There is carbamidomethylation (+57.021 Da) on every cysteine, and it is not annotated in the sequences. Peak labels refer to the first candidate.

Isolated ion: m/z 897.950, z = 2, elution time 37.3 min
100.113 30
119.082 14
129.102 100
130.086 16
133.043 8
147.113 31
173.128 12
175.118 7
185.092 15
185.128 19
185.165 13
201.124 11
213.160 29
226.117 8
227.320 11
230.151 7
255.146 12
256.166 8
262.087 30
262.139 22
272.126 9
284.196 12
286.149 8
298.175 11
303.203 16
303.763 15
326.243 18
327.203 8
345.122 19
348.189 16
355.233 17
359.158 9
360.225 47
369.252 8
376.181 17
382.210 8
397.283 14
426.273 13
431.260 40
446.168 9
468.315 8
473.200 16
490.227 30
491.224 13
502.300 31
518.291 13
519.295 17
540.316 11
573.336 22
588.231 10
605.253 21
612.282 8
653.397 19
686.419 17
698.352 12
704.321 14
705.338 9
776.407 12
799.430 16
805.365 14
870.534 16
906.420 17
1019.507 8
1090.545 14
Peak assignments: 147.113 -> y1 +K, 262.139 -> y2 +D, 376.181 -> y3 +N, 490.227 -> y4 +N, 605.253 -> y5 +D, 704.321 -> y6 +V, 805.365 -> y7 +T, 906.420 -> y8 +T, 1019.507 -> y9 +L, 1090.545 -> y10 +A, 230.151 -> b2 +KT, 491.224 -> b4 +CT, 776.407 -> b7 +TLA, 129.102 -> y1-H2O, 130.086 -> y1-NH3, 359.158 -> y3-NH3, 473.200 -> y4-NH3, 588.231 -> y5-NH3, 133.043 -> Imm-C(cam)
Top candidate: KTCTTLALTTVDNNDK
Match confidence: 99%
Modifications: only the fixed ones
Elemental formula: C73H127N21O29S
Calculated monoisotopic mass: 1793.8829 Da
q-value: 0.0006
Precursor neutral mass: 1793.885 Da
Order taken from the database: K1-T2, C3-T4, T5-L6

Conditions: Sample source (organism): Drosophila melanogaster. The study asks how Drosophila Neuroligin 2 (DNlg2) controls F-actin assembly at the neuromuscular junction. Mass spectrometry was used to find DNlg2-interacting proteins. One experiment used GFP-Trap pull-down of EGFP-tagged DNlg2 against a GFP-only control. The other used GST pull-downs of the extracellular and intracellular DNlg2 fragments incubated with adult fly head lysate. Conditions of this sample: extract: affinity pull-down. Peptides were generated by digestion with trypsin. Instrument: Q Exactive, HCD.